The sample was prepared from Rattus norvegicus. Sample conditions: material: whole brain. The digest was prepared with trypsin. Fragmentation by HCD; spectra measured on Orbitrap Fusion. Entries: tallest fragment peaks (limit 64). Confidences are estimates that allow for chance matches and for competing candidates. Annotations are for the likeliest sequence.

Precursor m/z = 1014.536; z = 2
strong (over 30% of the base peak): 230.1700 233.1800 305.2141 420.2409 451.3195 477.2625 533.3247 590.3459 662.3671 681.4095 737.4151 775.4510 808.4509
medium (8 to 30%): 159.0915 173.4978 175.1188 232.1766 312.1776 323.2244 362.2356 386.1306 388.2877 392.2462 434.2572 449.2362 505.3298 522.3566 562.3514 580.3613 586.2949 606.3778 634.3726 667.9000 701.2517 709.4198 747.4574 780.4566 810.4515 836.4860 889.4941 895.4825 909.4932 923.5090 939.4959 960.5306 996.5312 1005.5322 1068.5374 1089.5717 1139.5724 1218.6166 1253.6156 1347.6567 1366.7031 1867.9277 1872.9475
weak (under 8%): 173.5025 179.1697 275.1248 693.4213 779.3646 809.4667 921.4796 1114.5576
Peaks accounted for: 305.2141 -> whole tag, 392.2462 -> a1, 420.2409 -> b1, 451.3195 -> y1, 505.3298 -> a2, 533.3247 -> b2, 562.3514 -> y2-H2O, 580.3613 -> y2, 634.3726 -> a3, 662.3671 -> b3, 681.4095 -> y3, 747.4574 -> a4, 775.4510 -> b4, 810.4515 -> y4, 889.4941 -> b5, 921.4796 -> y5-H2O, 939.4959 -> y5, 960.5306 -> b6, 1005.5322 -> precursor-H2O^2, 1068.5374 -> y6, 1089.5717 -> b7, 1139.5724 -> y7, 1218.6166 -> b8, 1253.6156 -> y8, 1347.6567 -> b9, 1366.7031 -> y9
Leading candidate: [TMTpro]-DLEINAEEETEK[TMTpro]
Assignment confidence: firm, 99%
Not ruled out: n/a
Molecular formula: C74[13C]14H144N16[15N]4O33 | Monoisotopic mass: 2027.0556 Da | Explained intensity: 50% | Backbone bonds with an ion: 11 of 11 | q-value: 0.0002 | Measured neutral mass: 2027.057 Da